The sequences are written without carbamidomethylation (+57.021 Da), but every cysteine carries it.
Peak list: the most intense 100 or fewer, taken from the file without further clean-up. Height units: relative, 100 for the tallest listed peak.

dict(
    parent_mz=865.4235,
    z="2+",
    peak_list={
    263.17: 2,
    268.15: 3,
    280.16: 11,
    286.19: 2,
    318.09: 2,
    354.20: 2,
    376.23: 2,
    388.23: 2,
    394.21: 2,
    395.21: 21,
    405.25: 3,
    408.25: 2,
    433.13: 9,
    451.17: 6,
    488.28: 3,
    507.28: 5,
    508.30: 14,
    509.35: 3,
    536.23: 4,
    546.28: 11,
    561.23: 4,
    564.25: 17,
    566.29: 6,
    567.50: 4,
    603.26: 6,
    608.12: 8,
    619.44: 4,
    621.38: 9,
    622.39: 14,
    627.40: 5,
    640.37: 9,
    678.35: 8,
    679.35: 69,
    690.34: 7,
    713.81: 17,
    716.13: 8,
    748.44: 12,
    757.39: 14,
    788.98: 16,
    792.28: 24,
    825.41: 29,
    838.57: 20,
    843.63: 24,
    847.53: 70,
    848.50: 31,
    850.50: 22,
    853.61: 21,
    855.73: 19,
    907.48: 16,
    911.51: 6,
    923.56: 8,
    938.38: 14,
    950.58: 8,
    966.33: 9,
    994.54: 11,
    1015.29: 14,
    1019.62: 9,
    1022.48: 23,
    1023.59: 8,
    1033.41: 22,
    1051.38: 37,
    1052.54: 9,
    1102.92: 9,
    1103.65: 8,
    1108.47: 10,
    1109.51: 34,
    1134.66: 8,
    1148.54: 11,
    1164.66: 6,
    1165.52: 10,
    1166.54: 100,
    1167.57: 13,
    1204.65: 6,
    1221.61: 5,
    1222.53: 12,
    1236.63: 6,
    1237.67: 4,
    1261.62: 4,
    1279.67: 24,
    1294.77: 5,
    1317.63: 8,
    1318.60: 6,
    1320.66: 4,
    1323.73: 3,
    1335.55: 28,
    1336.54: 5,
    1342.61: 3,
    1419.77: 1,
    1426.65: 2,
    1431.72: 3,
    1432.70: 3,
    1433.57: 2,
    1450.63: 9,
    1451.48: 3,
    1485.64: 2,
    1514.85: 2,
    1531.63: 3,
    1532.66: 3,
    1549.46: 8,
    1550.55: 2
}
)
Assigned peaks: 280.16: y2+, 395.21: y3+, 508.30: y4+, 622.39: y5+, 679.35: y6+, 907.48: y8+, 1022.48: y9+, 1109.51: y10+, 1166.54: y11+, 1279.67: y12+, 640.37: y12++, 1426.65: y13+, 713.81: y13++, 757.39: y14++, 451.17: b4+, 564.25: b5+, 621.38: b6+, 938.38: b9+, 1051.38: b10+, 1108.47: b11+, 1222.53: b12+, 1335.55: b13+, 1450.63: b14+, 263.17: y2-NH3+, 1148.54: y11-H2O+, 1261.62: y12-H2O+, 286.19: b3-H2O+, 433.13: b4-H2O+, 603.26: b6-H2O+, 690.34: b7-H2O+, 1033.41: b10-H2O+, 1317.63: b13-H2O+, 1531.63: b15-H2O+, 536.23: a5+, 546.28: b5-H2O+ or y10-H2O++, 509.35: y4+ M+1, 1023.59: y9+ M+1, 1052.54: b10+ M+1, 1167.57: y11+ M+1, 1336.54: b13+ M+1, 1451.48: b14+ M+1
Rank 1: DTSFLGSDDIGNIDVR(+6)
Reliability: very strong
Close rivals: none in contention
Modifications: a heavy SILAC label on R16 | Mass error: +3.6 ppm | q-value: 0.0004 | Species: Homo sapiens

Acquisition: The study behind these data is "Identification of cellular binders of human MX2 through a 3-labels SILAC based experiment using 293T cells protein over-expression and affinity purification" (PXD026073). Organism of origin: Homo sapiens. Recorded for this sample: strain: 293T; material: cell lysate; extract: streptavidin affinity purification. Digest: trypsin. Measurements were performed with LTQ Orbitrap Velos as the instrument. MS2 resolution: low (0.5 m/z tolerance).